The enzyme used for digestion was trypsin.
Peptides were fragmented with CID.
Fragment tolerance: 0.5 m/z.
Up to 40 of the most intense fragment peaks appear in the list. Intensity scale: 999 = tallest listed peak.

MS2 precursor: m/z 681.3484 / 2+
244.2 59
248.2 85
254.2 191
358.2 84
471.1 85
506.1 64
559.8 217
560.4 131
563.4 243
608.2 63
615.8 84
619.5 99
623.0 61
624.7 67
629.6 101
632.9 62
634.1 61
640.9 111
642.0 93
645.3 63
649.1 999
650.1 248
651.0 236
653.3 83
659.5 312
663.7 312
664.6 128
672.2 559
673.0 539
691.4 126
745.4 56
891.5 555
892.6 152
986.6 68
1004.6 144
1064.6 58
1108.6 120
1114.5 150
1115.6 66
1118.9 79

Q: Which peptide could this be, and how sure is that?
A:
1. NENISLKGEETK: 0.99

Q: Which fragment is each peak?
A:
- 672.2: parent-H2O(2+)
- 891.5: y8
- 563.4: y5
- 559.8: y10(2+)
- 892.6: y8 13C
- 1114.5: b10
- 1004.6: y9
- 691.4: y6
- 248.2: y2
- 358.2: b3
- 653.3: b6-H2O
- 986.6: y9-H2O
- 1115.6: b10 13C
- 506.1: y4
- 244.2: b2

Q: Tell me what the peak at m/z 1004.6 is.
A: m/z: 1004.6 | Ion: y9 | Description: the last 9 residues (ISLKGEETK), charge 1+

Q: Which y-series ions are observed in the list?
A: y2, y4, y5, y6, y8, y9 and y10.

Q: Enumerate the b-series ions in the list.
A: b2, b3 and b10.

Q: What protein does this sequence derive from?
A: Molybdopterin molybdenumtransferase (moeA, P65407), residues 138 to 149.